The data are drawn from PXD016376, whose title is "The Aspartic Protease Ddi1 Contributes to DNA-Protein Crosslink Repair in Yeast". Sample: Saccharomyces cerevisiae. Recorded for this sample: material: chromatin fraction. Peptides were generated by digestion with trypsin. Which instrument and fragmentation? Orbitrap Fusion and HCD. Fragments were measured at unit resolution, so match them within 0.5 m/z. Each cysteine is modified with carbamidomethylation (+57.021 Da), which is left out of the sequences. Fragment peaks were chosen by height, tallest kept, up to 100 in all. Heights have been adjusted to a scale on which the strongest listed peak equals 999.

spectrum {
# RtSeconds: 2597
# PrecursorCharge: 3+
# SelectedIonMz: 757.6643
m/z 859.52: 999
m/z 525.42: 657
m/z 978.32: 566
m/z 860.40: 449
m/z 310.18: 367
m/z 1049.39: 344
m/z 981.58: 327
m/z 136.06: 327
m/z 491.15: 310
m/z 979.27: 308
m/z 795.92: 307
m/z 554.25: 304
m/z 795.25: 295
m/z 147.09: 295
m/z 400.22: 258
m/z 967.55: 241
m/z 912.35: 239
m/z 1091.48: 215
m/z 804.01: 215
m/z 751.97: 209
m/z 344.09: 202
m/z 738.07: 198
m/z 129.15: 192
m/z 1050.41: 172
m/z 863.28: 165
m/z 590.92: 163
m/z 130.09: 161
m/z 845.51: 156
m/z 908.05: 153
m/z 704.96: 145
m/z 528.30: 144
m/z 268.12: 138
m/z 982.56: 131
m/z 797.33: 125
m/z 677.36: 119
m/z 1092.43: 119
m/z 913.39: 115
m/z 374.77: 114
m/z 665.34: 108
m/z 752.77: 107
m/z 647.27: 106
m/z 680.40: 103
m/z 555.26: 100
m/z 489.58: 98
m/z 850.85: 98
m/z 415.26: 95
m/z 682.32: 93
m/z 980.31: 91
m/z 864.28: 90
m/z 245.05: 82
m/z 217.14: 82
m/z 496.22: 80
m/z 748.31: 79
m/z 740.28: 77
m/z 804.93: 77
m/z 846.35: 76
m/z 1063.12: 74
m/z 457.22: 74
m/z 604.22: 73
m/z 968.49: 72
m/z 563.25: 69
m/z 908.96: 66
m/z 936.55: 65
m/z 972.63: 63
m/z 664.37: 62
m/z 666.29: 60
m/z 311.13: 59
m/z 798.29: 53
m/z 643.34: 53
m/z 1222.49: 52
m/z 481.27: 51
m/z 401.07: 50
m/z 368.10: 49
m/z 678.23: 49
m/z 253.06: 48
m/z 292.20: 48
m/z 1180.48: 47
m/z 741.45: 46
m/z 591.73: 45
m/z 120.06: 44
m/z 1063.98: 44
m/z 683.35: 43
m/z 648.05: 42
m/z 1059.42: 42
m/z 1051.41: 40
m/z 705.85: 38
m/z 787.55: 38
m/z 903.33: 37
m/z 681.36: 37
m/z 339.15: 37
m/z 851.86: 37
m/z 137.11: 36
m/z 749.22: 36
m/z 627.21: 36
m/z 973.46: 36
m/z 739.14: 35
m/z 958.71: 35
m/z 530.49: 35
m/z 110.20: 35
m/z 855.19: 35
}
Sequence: RGADYNADDLMHDDQPFYK (99%)
Calculated monoisotopic mass: 2269.9698 Da
Share of listed intensity explained: 68%
Observed mass: 2269.971 Da
Order not shown by the fragments: R1-D4
Fragment annotation: 147.09 y1 | 310.18 y2 | 457.22 y3 | 554.25 y4 | 682.32 y5 | 797.33 y6 | 912.35 y7 | 1049.39 y8 | 525.42 y8(2+) | 1180.48 y9 | 590.92 y9(2+) | 647.27 y10(2+) | 704.96 y11(2+) | 936.55 y15(2+) | 400.22 b4 | 563.25 b5 | 677.36 b6 | 339.15 b6(2+) | 748.31 b7 | 374.77 b7(2+) | 863.28 b8 | 978.32 b9 | 489.58 b9(2+) | 1091.48 b10 | 1222.49 b11 | 680.40 b12(2+) | 738.07 b13(2+) | 795.25 b14(2+) | 859.52 b15(2+) | 908.05 b16(2+) | 981.58 b17(2+) | 1063.12 b18(2+) | 292.20 y2-H2O | 664.37 y5-H2O | 665.34 y5-NH3 | 268.12 b3-NH3 | 129.15 a1 or y1-H2O | 751.97 precursor-H2O(3+) | 120.06 imm(F) | 136.06 imm(Y) | 401.07 b4+i | 555.26 y4+i | 666.29 y5-NH3+i | 678.23 b6+i | 683.35 y5+i | 749.22 b7+i | 798.29 y6+i | 864.28 b8+i | 913.39 y7+i | 979.27 b9+i | 1050.41 y8+i | 1092.43 b10+i